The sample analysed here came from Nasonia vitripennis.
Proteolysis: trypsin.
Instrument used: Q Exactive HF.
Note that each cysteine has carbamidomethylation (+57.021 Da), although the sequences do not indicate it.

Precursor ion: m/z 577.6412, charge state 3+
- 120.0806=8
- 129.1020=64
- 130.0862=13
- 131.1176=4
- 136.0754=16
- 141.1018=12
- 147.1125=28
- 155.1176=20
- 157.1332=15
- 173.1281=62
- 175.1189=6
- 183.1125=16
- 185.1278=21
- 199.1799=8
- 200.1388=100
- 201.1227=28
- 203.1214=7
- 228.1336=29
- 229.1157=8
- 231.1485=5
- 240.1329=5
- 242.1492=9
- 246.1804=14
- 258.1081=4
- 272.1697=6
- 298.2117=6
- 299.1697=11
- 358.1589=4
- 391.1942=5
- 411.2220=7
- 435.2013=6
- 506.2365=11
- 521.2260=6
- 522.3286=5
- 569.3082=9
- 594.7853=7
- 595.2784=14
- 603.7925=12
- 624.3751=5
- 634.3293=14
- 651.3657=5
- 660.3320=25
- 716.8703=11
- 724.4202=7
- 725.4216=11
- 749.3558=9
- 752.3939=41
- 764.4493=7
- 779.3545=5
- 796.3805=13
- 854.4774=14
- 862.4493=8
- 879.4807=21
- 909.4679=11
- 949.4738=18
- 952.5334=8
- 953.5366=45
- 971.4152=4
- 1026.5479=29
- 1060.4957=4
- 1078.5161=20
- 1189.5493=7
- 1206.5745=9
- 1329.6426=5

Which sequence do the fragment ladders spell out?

From precursor m/z 577.6412 and charge 3+, the neutral mass comes to 1729.902 Da.

Here is the y series, read from the C-terminus and starting from water plus a proton (19.018):
y1 147.1125: +128.0947 = K
y3 435.2013: +288.0888 = a gap that fits C(+57.02) + Q (order open)
y4 506.2365: +71.0352 = A
y5 634.3293: +128.0928 = K
y6 749.3558: +115.0265 = D
y7 862.4493: +113.0935 = L/I
y8 949.4738: +87.0245 = S
y9 1078.5161: +129.0423 = E
y10 1206.5745: +128.0584 = Q
Whole peptide (MH+) minus the last y ion: 524.33 = an unread stretch

b ladder, read from the N-terminal end, beginning with a proton (1.007):
b2 228.1336: +227.1263 = a gap that fits A + R, or L/I + N, or Q + V (order open)
b3 299.1697: +71.0361 = A

b 299.1697 plus y 1206.5745 differs from the neutral mass plus two protons by 226.17 = a gap consistent with L/I + L/I

These singly charged ions give only part of the sequence: (227.1263 Da)A(226.17 Da)QESLDKA(288.0888 Da)K. Mass does not tell L from I, so L stands for either.

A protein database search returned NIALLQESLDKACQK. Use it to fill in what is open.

227.1263 Da is NI, whose residues add up to 227.127.
226.17 Da is LL, whose residues add up to 226.168.
288.0888 Da is C(cam)Q, whose residues add up to 288.089.
Whole peptide: calculated 1729.903 Da, measured 1729.902.

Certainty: high, 99%
Annotated peaks: y(1) = 147.1125; y(3) = 435.2013; y(4) = 506.2365; y(5) = 634.3293; y(6) = 749.3558; y(7) = 862.4493; y(8) = 949.4738; y(9) = 1078.5161; y(10) = 1206.5745; y(10) 2+ = 603.7925; y(11) 2+ = 660.3320; y(12) 2+ = 716.8703; y(13) 2+ = 752.3939; b(2) = 228.1336; b(3) = 299.1697; y(1)-H2O = 129.1020; y(1)-NH3 = 130.0862; y(9)-H2O = 1060.4957; y(10)-NH3 = 1189.5493; y(10)-H2O 2+ = 594.7853; y(10)-NH3 2+ = 595.2784; a(2) = 200.1388; internal-IA-CO = 157.1332; internal-SL-CO = 173.1281; internal-SL-H2O = 183.1125; internal-IA = 185.1278; internal-SL = 201.1227; internal-LD = 229.1157; internal-LQ = 242.1492; internal-QE = 258.1081; internal-IAL = 298.2117
Further peaks fit a co-eluting peptide: KFDIEYIVK (2+), giving y(2) = 246.1804; b(3) = 391.1942; y(4) = 522.3286; y(5) = 651.3657; y(6) = 764.4493; b(6) = 796.3805; y(7) = 879.4807; b(7) = 909.4679; y(8) = 1026.5479